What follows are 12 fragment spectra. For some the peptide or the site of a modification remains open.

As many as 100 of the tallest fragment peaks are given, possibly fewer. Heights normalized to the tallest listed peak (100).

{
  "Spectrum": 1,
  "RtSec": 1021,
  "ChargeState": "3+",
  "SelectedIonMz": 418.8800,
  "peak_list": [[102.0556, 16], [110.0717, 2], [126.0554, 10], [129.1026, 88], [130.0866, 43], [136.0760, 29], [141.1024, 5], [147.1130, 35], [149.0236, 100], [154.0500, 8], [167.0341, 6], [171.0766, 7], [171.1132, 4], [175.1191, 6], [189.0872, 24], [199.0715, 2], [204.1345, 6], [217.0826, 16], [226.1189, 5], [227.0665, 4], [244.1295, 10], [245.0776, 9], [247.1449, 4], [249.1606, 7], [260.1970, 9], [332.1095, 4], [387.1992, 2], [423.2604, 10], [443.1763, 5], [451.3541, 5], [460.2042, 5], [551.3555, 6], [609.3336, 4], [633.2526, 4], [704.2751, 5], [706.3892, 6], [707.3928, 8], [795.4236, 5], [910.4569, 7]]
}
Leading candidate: KSEDEDKYLK
Confidence: very high, 99%
Monoisotopic mass: 1253.6139 Da; Error: +3.4 ppm
Ion assignments: 102.06 -> immonium E | 129.10 -> y1-H2O | 130.09 -> y1-NH3 | 136.08 -> immonium Y | 147.11 -> y1 | 260.20 -> y2 | 332.11 -> internal SED | 423.26 -> y3 | 443.18 -> b4-NH3 | 460.20 -> b4 | 551.36 -> y4 | 704.28 -> b6 | 795.42 -> y6 | 910.46 -> y7

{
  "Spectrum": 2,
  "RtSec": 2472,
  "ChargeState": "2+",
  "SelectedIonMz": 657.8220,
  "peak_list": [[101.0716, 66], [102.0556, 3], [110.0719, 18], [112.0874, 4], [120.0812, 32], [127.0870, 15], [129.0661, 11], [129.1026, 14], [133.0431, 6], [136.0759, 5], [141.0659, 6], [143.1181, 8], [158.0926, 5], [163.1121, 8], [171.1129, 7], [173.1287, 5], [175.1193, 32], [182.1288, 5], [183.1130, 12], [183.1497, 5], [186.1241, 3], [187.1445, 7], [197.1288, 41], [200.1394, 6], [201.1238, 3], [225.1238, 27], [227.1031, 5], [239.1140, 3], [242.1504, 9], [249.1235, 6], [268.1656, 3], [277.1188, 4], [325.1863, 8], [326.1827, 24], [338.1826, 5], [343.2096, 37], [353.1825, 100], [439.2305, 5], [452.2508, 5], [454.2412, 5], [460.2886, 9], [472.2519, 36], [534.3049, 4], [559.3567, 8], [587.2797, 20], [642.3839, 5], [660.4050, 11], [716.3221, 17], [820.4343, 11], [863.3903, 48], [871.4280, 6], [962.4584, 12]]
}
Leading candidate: [Gln->pyro-Glu]-QIQVFEDEPAR
Confidence: very high, 99%
Monoisotopic mass: 1313.6252 Da; Error: +3.2 ppm
Ion assignments: 101.07 -> immonium Q | 102.06 -> immonium E | 112.09 -> immonium R-NH3 | 120.08 -> immonium F | 158.09 -> y1-NH3 | 175.12 -> y1 | 197.13 -> a2 | 225.12 -> b2 | 227.10 -> internal EP | 242.15 -> internal IQ | 249.12 -> internal FE-CO | 277.12 -> internal FE | 325.19 -> a3 | 326.18 -> y3-NH3 | 343.21 -> y3 | 353.18 -> b3 | 452.25 -> b4 | 454.24 -> y4-H2O | 472.25 -> y4 | 587.28 -> y5 | 716.32 -> y6 | 863.39 -> y7 | 962.46 -> y8

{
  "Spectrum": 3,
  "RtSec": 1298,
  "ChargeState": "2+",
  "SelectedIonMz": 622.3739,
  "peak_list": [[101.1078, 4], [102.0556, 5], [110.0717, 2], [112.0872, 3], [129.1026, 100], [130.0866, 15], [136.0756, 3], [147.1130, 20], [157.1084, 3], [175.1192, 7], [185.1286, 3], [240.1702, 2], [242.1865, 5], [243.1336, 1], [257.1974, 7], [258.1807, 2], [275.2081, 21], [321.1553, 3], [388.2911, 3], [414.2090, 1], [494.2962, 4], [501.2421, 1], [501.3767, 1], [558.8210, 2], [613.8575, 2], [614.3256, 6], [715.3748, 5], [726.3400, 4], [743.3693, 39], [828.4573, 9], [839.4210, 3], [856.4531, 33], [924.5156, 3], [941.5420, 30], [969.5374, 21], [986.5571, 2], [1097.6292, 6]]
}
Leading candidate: RQESLELIKK
Confidence: very high, 99%
Monoisotopic mass: 1242.7296 Da; Error: +2.9 ppm
Ion assignments: 101.11 -> immonium K | 102.06 -> immonium E | 112.09 -> immonium R-NH3 | 129.10 -> y1-H2O | 130.09 -> y1-NH3 | 147.11 -> y1 | 242.19 -> internal IK | 243.13 -> internal LE | 257.20 -> y2-H2O | 258.18 -> y2-NH3 | 275.21 -> y2 | 388.29 -> y3 | 414.21 -> b3 | 501.24 -> b4 | 501.38 -> y4 | 613.86 -> p-NH3²⁺ | 614.33 -> b5 | 715.37 -> a6 | 726.34 -> b6-NH3 | 743.37 -> b6 | 828.46 -> a7 | 839.42 -> b7-NH3 | 856.45 -> b7 | 941.54 -> a8 | 969.54 -> b8 | 1097.63 -> b9

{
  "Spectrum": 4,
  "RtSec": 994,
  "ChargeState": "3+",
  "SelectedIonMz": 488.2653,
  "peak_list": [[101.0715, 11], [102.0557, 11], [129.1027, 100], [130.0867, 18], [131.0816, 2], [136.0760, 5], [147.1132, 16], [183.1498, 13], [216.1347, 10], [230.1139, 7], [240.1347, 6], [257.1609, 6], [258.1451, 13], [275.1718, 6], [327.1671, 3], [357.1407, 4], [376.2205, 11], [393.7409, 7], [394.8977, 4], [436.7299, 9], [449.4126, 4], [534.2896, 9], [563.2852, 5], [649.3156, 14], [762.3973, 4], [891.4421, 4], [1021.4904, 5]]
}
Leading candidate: KVSKEEIDSATQK
Confidence: very high, 99%
Monoisotopic mass: 1461.7675 Da; Error: +4.5 ppm
Ion assignments: 101.07 -> immonium Q | 102.06 -> immonium E | 129.10 -> y1-H2O | 130.09 -> y1-NH3 | 147.11 -> y1 | 257.16 -> y2-H2O | 258.15 -> y2-NH3 | 275.17 -> y2 | 376.22 -> y3 | 534.29 -> y5 | 649.32 -> y6 | 762.40 -> y7 | 891.44 -> y8

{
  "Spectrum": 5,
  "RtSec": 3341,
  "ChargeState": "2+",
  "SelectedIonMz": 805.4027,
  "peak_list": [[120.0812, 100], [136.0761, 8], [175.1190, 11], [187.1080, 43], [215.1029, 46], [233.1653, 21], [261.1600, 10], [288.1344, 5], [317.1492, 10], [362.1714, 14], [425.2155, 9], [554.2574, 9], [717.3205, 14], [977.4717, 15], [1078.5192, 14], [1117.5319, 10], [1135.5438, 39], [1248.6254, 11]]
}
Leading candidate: DVFLGTFLYEYSR
Confidence: very high, 99%
Monoisotopic mass: 1608.7824 Da; Error: +5.2 ppm
Ion assignments: 120.08 -> immonium F | 136.08 -> immonium Y | 175.12 -> y1 | 187.11 -> a2 | 215.10 -> b2 | 233.17 -> internal FL-CO | 261.16 -> internal FL | 362.17 -> b3 | 425.22 -> y3 | 554.26 -> y4 | 717.32 -> y5 | 977.47 -> y7 | 1078.52 -> y8 | 1117.53 -> y9-H2O | 1135.54 -> y9 | 1248.63 -> y10

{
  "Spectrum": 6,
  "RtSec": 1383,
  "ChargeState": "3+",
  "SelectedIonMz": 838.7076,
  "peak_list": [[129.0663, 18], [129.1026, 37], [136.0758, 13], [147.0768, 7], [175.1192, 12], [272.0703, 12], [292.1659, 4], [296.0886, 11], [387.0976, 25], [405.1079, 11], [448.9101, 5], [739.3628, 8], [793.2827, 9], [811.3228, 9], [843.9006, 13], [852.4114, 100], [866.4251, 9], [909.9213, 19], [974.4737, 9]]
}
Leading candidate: EC[Carbamidomethyl]DYKDPEQAATGEC[Carbamidomethyl]TATVGRR
Confidence: low, 60%
Lower-ranked matches: anything else - low, 40%
Ion assignments: 136.08 -> immonium Y | 175.12 -> y1 | 272.07 -> b2-H2O | 292.17 -> internal YK | 387.10 -> b3-H2O | 405.11 -> b3 | 739.36 -> y14²⁺ | 793.28 -> b6-H2O | 843.90 -> y16-NH3²⁺ | 852.41 -> y16²⁺ | 909.92 -> y17²⁺

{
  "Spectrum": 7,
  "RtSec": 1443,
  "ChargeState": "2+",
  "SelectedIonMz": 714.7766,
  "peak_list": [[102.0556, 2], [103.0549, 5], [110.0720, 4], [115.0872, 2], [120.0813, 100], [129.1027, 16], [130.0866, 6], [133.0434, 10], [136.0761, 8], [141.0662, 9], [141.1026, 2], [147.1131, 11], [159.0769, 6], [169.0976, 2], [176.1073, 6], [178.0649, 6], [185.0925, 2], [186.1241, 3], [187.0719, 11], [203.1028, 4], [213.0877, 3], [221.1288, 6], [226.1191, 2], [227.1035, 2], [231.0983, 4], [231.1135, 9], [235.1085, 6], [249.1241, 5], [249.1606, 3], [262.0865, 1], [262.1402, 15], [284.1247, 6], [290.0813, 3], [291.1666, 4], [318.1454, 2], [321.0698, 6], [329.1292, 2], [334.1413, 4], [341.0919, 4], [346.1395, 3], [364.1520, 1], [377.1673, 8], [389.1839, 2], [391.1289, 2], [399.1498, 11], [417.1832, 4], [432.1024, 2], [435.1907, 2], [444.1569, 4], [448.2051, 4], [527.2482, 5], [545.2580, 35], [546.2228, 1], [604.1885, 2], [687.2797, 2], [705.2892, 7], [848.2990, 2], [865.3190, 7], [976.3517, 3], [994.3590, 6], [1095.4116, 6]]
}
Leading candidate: ADFTEC[Carbamidomethyl]C[Carbamidomethyl]PADDK
Confidence: very high, 99%
Monoisotopic mass: 1427.5333 Da; Error: +3.7 ppm
Ion assignments: 102.06 -> immonium E | 120.08 -> immonium F | 129.10 -> y1-H2O | 130.09 -> y1-NH3 | 133.04 -> immonium C(cam) | 141.10 -> internal PA-CO | 147.11 -> y1 | 159.08 -> a2 | 169.10 -> internal PA | 187.07 -> b2 | 203.10 -> internal TE-CO | 213.09 -> internal TE-H2O | 221.13 -> internal FT-CO | 231.10 -> internal TE | 231.11 -> internal FT-H2O | 249.12 -> internal FT | 262.09 -> internal EC[Carbamidomethyl]-CO | 262.14 -> y2 | 284.12 -> internal PAD | 290.08 -> internal EC[Carbamidomethyl] | 321.07 -> internal C[Carbamidomethyl]C[Carbamidomethyl] | 329.13 -> internal C[Carbamidomethyl]PA | 334.14 -> b3 | 346.14 -> internal DFT-H2O | 364.15 -> internal DFT | 377.17 -> y3 | 391.13 -> internal TEC[Carbamidomethyl] | 399.15 -> internal PADD | 435.19 -> b4 | 444.16 -> internal C[Carbamidomethyl]PAD | 448.21 -> y4 | 527.25 -> y5-H2O | 545.26 -> y5 | 546.22 -> b5-H2O | 687.28 -> y6-H2O | 705.29 -> y6 | 848.30 -> y7-NH3 | 865.32 -> y7 | 976.35 -> y8-H2O | 994.36 -> y8 | 1095.41 -> y9

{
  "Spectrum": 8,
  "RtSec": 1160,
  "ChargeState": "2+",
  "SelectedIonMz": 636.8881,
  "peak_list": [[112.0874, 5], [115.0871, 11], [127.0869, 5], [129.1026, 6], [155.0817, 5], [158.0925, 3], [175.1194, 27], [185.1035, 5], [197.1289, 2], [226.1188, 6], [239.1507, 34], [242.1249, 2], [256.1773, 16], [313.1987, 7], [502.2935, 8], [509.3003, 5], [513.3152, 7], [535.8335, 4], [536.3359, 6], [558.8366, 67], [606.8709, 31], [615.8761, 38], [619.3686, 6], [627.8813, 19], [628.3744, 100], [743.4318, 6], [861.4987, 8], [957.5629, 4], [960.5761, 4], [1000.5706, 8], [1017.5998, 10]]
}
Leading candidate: VRGPPPRPQLR
Confidence: high, 90%
Monoisotopic mass: 1271.7575 Da; Error: +3.3 ppm
Ion assignments: 112.09 -> immonium R-NH3 | 127.09 -> internal GP-CO | 155.08 -> internal GP | 158.09 -> y1-NH3 | 175.12 -> y1 | 226.12 -> internal PQ | 239.15 -> b2-NH3 | 256.18 -> b2 | 313.20 -> b3 | 509.30 -> y9²⁺ | 513.32 -> y4 | 627.88 -> p-H2O²⁺ | 628.37 -> p-NH3²⁺ | 743.43 -> b7-NH3 | 960.58 -> y8 | 1000.57 -> y9-NH3 | 1017.60 -> y9

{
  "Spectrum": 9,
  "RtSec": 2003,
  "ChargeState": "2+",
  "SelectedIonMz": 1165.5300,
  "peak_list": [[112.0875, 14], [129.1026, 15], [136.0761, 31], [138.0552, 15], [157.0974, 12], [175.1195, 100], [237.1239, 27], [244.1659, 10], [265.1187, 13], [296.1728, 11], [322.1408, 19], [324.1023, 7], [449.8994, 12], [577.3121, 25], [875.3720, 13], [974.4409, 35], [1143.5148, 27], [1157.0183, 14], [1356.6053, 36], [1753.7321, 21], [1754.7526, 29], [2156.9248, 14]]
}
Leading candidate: TYGVRPSSETYDVYC[Carbamidomethyl]YVDR
Confidence: high, 90%
Monoisotopic mass: 2329.0321 Da; Error: +5.7 ppm
Ion assignments: 112.09 -> immonium R-NH3 | 129.10 -> internal GV-CO | 136.08 -> immonium Y | 157.10 -> internal GV | 175.12 -> y1 | 237.12 -> a2 | 265.12 -> b2 | 322.14 -> b3 | 324.10 -> internal YC[Carbamidomethyl] | 577.31 -> b5 | 875.37 -> y6 | 974.44 -> y7 | 1157.02 -> p-NH3²⁺ | 1356.61 -> b12 | 1753.73 -> y14

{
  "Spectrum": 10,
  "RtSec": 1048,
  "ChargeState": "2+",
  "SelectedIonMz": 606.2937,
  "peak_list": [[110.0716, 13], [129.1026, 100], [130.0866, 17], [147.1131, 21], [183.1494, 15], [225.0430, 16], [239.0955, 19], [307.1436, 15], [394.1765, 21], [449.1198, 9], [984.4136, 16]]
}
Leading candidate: KVC[Carbamidomethyl]TSELSC[Carbamidomethyl]K
Confidence: high, 90%
Monoisotopic mass: 1210.5686 Da; Error: +3.5 ppm
Ion assignments: 129.10 -> y1-H2O | 130.09 -> y1-NH3 | 147.11 -> y1 | 307.14 -> y2 | 394.18 -> y3 | 984.41 -> y8

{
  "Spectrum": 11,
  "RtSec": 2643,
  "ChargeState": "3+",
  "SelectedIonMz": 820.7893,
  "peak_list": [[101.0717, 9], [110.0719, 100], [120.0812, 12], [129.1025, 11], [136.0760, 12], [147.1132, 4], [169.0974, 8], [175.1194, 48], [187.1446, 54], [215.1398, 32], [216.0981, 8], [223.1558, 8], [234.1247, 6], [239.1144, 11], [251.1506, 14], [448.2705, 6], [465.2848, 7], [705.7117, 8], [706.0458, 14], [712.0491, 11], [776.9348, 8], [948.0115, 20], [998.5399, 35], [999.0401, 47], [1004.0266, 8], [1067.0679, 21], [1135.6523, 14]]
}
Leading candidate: TLLHTNVEFNRPFVLIIYDR
Confidence: high, 90%
Monoisotopic mass: 2459.3325 Da; Error: +5.5 ppm
Ion assignments: 110.07 -> immonium H | 120.08 -> immonium F | 136.08 -> immonium Y | 175.12 -> y1 | 187.14 -> a2 | 215.14 -> b2 | 216.10 -> internal TN | 223.16 -> internal LH-CO | 239.11 -> internal HT | 251.15 -> internal LH | 465.28 -> b4 | 776.93 -> y12²⁺ | 948.01 -> y15²⁺ | 998.54 -> y16²⁺ | 999.04 -> y16²⁺+i | 1067.07 -> y17²⁺ | 1135.65 -> y9

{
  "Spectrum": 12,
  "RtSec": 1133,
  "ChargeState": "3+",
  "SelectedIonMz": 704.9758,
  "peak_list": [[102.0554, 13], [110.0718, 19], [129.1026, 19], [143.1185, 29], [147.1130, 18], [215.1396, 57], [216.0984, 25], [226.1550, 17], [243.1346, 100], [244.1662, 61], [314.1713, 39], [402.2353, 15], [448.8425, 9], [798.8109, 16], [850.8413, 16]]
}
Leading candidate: LEAVSQSSDMHC[Carbamidomethyl]GHGDSAPK
Confidence: high, 90%
Monoisotopic mass: 2111.9001 Da; Error: +2.6 ppm
Ion assignments: 102.06 -> immonium E | 110.07 -> immonium H | 129.10 -> y1-H2O | 147.11 -> y1 | 215.14 -> a2 | 216.10 -> internal SQ | 226.16 -> y2-H2O | 243.13 -> b2 | 244.17 -> y2 | 314.17 -> b3 | 402.24 -> y4 | 798.81 -> y15-NH3²⁺ | 850.84 -> y16²⁺

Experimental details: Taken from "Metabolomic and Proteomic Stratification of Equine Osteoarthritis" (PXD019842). The biological material was derived from Equus caballus. Protease: trypsin. The experiment used Q Exactive as its mass spectrometer.